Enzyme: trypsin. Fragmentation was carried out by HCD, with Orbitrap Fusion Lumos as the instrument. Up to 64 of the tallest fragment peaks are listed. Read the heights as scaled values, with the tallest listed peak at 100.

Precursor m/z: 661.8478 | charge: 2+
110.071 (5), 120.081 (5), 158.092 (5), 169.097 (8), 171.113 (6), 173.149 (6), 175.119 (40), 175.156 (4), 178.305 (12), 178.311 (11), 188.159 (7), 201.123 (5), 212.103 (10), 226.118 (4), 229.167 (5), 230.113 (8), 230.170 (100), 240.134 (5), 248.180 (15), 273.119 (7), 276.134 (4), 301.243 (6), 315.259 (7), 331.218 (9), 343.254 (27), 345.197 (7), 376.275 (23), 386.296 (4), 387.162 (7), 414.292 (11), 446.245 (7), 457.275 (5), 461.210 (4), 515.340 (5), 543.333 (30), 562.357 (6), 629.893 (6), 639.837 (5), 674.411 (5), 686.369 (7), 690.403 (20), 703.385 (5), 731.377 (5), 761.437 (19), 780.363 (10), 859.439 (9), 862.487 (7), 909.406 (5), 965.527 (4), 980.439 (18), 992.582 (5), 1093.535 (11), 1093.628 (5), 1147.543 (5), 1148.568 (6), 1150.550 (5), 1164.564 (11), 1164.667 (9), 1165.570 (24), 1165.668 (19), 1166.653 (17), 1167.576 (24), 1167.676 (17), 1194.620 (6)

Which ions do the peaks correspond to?
230.17: tag ion; 175.12: y1; 543.33: b3; 343.25: b1; 690.40: b4; 761.44: b5; 980.44: y9; 414.29: b2; 780.36: y7; 212.10: int. ATG-H2O; 230.11: int. ATG; 862.49: b6; 273.12: y2-NH3; 315.26: a1; 387.16: y3-NH3; 1148.57: b9; 120.08: immonium F; 909.41: y8; 515.34: a3; 158.09: y1-NH3; 461.21: y4; 386.30: a2

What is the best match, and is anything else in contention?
{"(+229.16)-LAEFATGNDR": "99%"}

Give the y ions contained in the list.
y1, y4, y7, y8 and y9.

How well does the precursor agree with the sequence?
m/z calculated: 661.8487. Resulting error: -1.4 ppm.